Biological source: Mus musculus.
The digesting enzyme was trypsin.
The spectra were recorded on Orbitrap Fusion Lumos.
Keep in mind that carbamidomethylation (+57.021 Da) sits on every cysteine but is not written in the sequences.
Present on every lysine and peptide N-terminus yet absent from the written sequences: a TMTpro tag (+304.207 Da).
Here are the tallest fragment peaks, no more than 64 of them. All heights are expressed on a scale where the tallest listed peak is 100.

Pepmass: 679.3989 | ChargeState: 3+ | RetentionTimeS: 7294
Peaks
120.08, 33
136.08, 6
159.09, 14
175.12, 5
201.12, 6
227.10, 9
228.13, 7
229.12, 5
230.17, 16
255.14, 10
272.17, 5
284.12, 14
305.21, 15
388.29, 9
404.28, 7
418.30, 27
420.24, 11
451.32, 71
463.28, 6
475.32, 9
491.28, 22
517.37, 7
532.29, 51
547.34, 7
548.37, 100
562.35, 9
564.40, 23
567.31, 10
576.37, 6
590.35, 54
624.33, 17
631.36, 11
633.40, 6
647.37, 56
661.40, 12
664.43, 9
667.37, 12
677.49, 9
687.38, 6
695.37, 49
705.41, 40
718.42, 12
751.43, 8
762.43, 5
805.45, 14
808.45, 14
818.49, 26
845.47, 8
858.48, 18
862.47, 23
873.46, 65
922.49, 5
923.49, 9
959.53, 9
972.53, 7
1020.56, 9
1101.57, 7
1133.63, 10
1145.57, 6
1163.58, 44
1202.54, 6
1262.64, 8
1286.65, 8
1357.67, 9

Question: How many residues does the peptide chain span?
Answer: The peptide has 13 residues.

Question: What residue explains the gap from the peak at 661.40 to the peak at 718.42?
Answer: The peaks are 57.02 apart, matching glycine (G) with residue mass 57.02.

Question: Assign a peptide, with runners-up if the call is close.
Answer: LGWGSGWDVLIPK
Estimated confidence: high

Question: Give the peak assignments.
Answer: 159.09 [imm(W)]; 305.21 [intact tag]; 418.30 [b1+]; 451.32 [y1+]; 475.32 [b2+]; 548.37 [y2+]; 633.40 [a3+]; 661.40 [b3+]; 718.42 [b4+]; 805.45 [b5+]; 862.47 [b6+]; 1145.57 [b8-H2O+]; 1163.58 [b8+]; 1262.64 [b9+]

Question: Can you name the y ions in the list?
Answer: y1 and y2.